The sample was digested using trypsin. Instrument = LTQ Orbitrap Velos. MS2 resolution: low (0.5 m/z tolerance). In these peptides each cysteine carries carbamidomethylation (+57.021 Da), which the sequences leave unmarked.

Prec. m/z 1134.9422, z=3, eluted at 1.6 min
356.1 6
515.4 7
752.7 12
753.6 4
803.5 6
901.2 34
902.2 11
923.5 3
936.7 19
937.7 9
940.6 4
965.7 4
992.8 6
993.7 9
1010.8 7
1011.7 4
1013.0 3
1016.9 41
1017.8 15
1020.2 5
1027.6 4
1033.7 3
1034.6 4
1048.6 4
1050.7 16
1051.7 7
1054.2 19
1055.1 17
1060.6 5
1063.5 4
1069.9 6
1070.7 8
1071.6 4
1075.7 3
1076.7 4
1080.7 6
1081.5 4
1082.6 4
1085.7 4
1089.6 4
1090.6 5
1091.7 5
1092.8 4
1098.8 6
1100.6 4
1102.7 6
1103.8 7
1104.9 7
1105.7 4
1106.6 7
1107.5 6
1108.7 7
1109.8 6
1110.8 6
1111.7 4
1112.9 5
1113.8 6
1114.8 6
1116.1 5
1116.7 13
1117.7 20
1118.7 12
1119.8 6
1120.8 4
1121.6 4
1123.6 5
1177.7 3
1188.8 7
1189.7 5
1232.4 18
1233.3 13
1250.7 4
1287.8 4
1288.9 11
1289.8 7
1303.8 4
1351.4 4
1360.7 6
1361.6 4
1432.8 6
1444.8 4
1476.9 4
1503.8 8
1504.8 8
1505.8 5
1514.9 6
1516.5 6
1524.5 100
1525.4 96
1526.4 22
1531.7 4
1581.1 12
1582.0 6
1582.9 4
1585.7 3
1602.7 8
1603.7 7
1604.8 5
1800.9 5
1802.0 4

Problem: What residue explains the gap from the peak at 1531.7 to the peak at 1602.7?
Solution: The gap amounts to 71.0; the matching residue is alanine (A) at residue mass 71.0.

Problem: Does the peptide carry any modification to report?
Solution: Yes, specifically methylation on E8.

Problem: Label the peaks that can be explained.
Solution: 515.4 is y5 | 965.7 is y9 | 1080.7 is y10 +D | 1250.7 is y12 +AV | 1503.8 is y15 +PGV | 752.7 is y15 2+ | 1800.9 is y18 +PVT | 901.2 is y18 2+ | 936.7 is y19 2+ +A | 1050.7 is y21 2+ +DI | 1188.8 is y23 2+ +LY | 1232.4 is y24 2+ +S | 1288.9 is y25 2+ +L | 1524.5 is y30 2+ | 1016.9 is y30 3+ | 1581.1 is y31 2+ +L | 1054.2 is y31 3+ | 356.1 is b3 +NQL | 940.6 is b9 | 1303.8 is b12 +SLY | 1531.7 is b14 +DI | 1602.7 is b15 +A | 1444.8 is b28 2+ | 1081.5 is y10 isotope | 1504.8 is y15 isotope | 1603.7 is b15 isotope | 1802.0 is y18 isotope

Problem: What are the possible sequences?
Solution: NQLPSGSE[Methyl]LSLYDIAPVTPGVAVDLSHIPTAVK (fairly high, 85%)

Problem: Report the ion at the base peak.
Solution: At m/z 1524.5: y30 2+, corresponding to the last 30 residues (PSGSELSLYDIAPVTPGVAVDLSHIPTAVK), charge 2+.

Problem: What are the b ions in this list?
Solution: b3, b9, b12, b14, b15 and b28.

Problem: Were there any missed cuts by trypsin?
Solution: It has none.